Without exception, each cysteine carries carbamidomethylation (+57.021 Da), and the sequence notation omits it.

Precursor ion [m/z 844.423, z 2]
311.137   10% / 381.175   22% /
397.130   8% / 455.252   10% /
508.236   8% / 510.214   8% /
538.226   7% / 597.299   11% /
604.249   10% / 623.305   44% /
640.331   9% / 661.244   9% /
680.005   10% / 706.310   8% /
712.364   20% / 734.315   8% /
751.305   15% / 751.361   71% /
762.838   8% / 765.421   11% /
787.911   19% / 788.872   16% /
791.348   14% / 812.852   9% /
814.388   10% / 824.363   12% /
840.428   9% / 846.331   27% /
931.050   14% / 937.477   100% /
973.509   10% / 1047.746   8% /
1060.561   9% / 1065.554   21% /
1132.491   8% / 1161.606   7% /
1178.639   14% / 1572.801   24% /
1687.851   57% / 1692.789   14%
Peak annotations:
| m/z | ion |
|---|---|
| 937.477 | y8 |
| 751.361 | b7 |
| 623.305 | b6 |
| 1572.801 | y14 |
| 381.175 | b4 |
| 1065.554 | y9 |
| 712.364 | y6 |
| 1178.639 | y10 |
| 597.299 | y5-18 |
| 840.428 | y7 |
| 510.214 | b5 |
| 1161.606 | y10-17 |
Ranked matches: {"DPPAELQPQPQPQSR": "99%"}
Mods: none | Elemental formula: C72H114N22O25 | Backbone bonds with an ion: 7 of 14 | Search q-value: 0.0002 | Residues whose order the peaks leave open: P2-A4, P10-R15

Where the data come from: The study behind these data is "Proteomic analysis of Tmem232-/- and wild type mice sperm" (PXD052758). Species of origin: Mus musculus. Sample details: material: sperm from caudal epididymis; time: 8 weeks old; multiplexed genotypes: Tmem232 knockout and wild type. The peptides come from proteins digested with trypsin. Instrument of acquisition: timsTOF Pro. Where isotope peaks gave a fragment's charge, it was converted to its singly charged m/z.